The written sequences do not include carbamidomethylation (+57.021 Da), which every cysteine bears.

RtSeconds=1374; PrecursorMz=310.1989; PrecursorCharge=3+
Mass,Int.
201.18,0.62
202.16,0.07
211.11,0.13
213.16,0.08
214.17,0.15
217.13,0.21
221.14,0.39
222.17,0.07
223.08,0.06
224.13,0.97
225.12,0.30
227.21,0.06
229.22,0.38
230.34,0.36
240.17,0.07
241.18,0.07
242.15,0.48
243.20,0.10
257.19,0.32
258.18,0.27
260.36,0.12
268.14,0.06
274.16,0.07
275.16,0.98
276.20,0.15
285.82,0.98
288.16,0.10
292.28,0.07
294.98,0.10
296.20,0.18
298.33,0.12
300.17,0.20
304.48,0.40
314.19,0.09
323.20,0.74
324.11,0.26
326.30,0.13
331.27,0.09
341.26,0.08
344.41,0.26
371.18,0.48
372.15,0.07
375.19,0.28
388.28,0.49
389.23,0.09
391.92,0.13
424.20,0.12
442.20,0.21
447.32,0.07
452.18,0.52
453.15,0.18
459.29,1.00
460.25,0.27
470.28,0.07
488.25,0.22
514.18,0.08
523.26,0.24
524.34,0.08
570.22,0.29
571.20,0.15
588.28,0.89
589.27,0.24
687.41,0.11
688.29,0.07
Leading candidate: QLVEALKK
Confidence: 99%
PTMs: none
Molecular formula: C42H77N11O12
Calculated mass: 927.5753 Da
Intensity explained: 43%
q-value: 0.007
From protein: Protein GrpE (grpE, P15874)
Matched peaks: 459.29 [y4]; 275.16 [y2]; 588.28 [y5]; 323.20 [b3-H2O]; 388.28 [y3]; 242.15 [b2]; 304.48 [precursor-H2O+++]; 257.19 [y2-H2O]; 460.25 [y4 13C]; 344.41 [y6++]; 589.27 [y5 13C]; 523.26 [b5-H2O]; 214.17 [a2]; 391.92 [b7++ or y7-H2O++]; 687.41 [y6]; 294.98 [y5++]; 389.23 [y3 13C]; 341.26 [b3]; 524.34 [b5-H2O 13C]; 470.28 [b4]

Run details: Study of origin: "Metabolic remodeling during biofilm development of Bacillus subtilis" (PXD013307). Species of origin: Bacillus subtilis subsp. subtilis NCIB 3610 = ATCC 6051 = DSM 10. Recorded for this sample: strain: NCIB 3610; material: pellicle biofilm cells; time: 32 h. Digestion protease: trypsin. Precursor fragmentation: HCD. Fragment m/z values are accurate only to about 0.5.